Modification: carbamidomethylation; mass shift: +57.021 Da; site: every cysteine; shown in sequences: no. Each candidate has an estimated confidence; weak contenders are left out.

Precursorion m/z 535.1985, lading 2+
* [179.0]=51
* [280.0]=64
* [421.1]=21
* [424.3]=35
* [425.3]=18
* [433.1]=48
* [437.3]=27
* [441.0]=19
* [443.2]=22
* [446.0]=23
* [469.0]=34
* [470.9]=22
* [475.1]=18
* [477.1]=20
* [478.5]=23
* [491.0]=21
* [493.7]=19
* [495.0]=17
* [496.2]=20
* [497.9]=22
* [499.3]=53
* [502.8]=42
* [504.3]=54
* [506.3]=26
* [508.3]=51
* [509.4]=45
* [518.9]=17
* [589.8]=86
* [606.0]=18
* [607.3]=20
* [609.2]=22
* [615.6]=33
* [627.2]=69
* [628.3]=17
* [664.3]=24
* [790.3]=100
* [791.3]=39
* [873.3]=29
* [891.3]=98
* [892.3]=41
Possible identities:
* DAHSSEYTC 99%
Mods: only the fixed ones | Molecular formula: C42H60N12O19S | Mass error: +0.6 ppm | Explained intensity: 39% | Bonds covered: 3 of 8 | Measured neutral mass: 1068.382 Da
Ions assigned:
179.0 → y1
280.0 → y2
443.2 → y3
627.2 → b6
790.3 → b7
891.3 → b8
609.2 → b6-H2O
873.3 → b8-H2O
628.3 → b6 M+1
791.3 → b7 M+1
892.3 → b8 M+1

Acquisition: Material from Schizosaccharomyces pombe OY26 was analysed. The protein sample was treated with Asp-N for digestion. Acquisition details: instrument LTQ Orbitrap Elite, fragmentation CID. Fragment m/z values are accurate only to about 0.5.